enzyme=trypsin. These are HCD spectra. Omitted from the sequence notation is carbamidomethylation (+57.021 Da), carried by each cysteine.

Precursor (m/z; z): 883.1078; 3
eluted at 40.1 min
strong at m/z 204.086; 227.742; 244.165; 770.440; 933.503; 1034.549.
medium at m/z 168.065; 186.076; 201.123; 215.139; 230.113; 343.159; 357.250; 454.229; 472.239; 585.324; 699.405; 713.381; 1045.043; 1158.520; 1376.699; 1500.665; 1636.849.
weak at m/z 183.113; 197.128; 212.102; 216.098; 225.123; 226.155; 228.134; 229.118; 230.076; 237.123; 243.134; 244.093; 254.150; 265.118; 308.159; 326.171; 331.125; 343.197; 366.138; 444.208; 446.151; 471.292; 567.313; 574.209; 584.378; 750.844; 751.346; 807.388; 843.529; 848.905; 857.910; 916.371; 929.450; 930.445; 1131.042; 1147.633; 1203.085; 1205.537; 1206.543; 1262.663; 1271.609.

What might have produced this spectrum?
1) EITQIQDTNDINDITYADLNLPK (0.99)

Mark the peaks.
y2 (244.165) | y3 (357.250) | y4 (471.292) | y5 (584.378) | y6 (699.405) | y7 (770.440) | y8 (933.503) | y9 (1034.549) | y10 (1147.633) | y11 (1262.663) | y12 (1376.699) | y21++ (1203.085) | b2 (243.134) | b4 (472.239) | b5 (585.324) | b6 (713.381) | b8 (929.450) | b10 (1158.520) | b11 (1271.609) | b13 (1500.665) | y2-H2O (226.155) | b2-H2O (225.123) | b3-H2O (326.171) | b4-H2O (454.229) | b5-H2O (567.313) | a2 (215.139) | internal DI-CO (201.123) | internal TQ-H2O (212.102) | internal TN (216.098) | internal IN (228.134) | internal DI (229.118) | internal ND (230.076) | internal TQ (230.113) | internal TY-CO (237.123) | internal QD (244.093) | internal TY (265.118) | internal DTN (331.125) | internal NDI (343.159) | internal ITQ (343.197) | internal TNDI (444.208) | internal DTND (446.151)

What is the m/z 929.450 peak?
The peak at m/z 929.450 is assigned to b8, which represents the first 8 residues (EITQIQDT), charge 1+.

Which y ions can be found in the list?
y2, y3, y4, y5, y6, y7, y8, y9, y10, y11, y12 and y21.

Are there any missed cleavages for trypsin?
Zero missed sites.